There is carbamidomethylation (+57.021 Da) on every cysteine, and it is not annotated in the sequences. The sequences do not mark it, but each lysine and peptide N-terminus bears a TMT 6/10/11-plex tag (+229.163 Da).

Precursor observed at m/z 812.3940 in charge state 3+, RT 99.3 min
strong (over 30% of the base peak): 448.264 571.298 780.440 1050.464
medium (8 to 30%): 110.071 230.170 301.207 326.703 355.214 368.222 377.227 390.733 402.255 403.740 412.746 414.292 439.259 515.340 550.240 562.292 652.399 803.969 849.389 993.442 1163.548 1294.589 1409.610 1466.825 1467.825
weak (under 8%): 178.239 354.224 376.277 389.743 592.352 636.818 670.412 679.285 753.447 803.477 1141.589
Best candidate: TAIHTAAMDMLGGSGIESQCR
Posterior probability: 0.98
Elemental formula: C96[13C]4H168N29[15N]O34S3
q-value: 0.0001
Protein: Hydroxysteroid dehydrogenase-like protein 2 (HSDL2, A0ABI7WWQ2)
Location: 201-221
Neutral mass: 2434.160 Da
Residues whose order the peaks leave open: T1-A2, G13-S14, G15-I16, S18-R21
Peak labels: 110.071 = immonium H; 230.170 = whole tag; 326.703 = b4++; 368.222 = b5-H2O++; 377.227 = b5++; 402.255 = b2+; 403.740 = b6-H2O++; 412.746 = b6++; 439.259 = b7-H2O++; 448.264 = b7++; 515.340 = b3+; 550.240 = y4+; 562.292 = b9-H2O++; 571.298 = b9++; 636.818 = b10++; 652.399 = b4+; 679.285 = y5+; 753.447 = b5+; 849.389 = y7+; 993.442 = y9+; 1050.464 = y10+; 1141.589 = b9+; 1163.548 = y11+; 1294.589 = y12+; 1409.610 = y13+

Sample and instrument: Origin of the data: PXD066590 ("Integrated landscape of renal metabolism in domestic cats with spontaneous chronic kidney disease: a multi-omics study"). The analysed material came from Felis catus. Sample conditions: material: kidney medulla. Protease for the digest: trypsin. Spectra were acquired on Orbitrap Fusion Lumos.